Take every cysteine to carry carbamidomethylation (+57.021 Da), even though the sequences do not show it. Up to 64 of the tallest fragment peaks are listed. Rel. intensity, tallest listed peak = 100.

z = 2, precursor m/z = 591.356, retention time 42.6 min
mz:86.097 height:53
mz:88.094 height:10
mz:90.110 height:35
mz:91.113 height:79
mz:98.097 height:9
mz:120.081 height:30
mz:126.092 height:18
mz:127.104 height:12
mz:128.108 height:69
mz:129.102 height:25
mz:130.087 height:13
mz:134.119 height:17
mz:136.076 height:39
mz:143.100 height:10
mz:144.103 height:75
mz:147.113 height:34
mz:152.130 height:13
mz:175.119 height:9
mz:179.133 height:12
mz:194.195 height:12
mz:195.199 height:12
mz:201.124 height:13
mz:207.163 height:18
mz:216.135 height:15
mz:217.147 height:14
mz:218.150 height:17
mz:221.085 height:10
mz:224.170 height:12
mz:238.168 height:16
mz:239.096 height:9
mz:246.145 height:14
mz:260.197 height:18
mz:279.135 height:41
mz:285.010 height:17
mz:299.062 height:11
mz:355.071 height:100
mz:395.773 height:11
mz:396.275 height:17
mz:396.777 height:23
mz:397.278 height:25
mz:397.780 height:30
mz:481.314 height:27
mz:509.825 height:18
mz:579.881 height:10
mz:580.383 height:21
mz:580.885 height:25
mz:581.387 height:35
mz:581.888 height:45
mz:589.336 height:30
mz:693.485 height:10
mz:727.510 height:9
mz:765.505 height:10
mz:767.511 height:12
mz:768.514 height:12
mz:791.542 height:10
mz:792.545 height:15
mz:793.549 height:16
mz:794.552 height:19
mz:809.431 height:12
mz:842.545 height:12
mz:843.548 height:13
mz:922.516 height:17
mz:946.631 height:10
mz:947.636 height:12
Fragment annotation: 147.113 y1 +K; 260.197 y2 +L; 727.510 y6; 481.314 y8++ +PH; 509.825 y9++ +G; 809.431 b7; 922.516 b8 +L; 129.102 y1-H2O; 130.087 y1-NH3; 86.097 Imm-L/I; 136.076 Imm-Y
Best match: YGPHIQLLLK (prob. 99%)
Elemental formula: C57H92N14O13 | Monoisotopic mass: 1180.6968 Da | Explained intensity: 19% | Order not shown by the fragments: P3-H4, I5-L7

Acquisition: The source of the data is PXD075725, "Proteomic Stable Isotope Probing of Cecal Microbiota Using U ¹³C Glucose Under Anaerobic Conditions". Conditions of this sample: organism: mouse cecal microbiota; treatment: 100% U-13C glucose labelling; medium: deoxygenated M9 medium with 0.3 g/L sodium thioglycolate; setting: anaerobic incubation. Digestion protease: trypsin. Spectra were acquired by HCD fragmentation; the instrument was Orbitrap Fusion Lumos.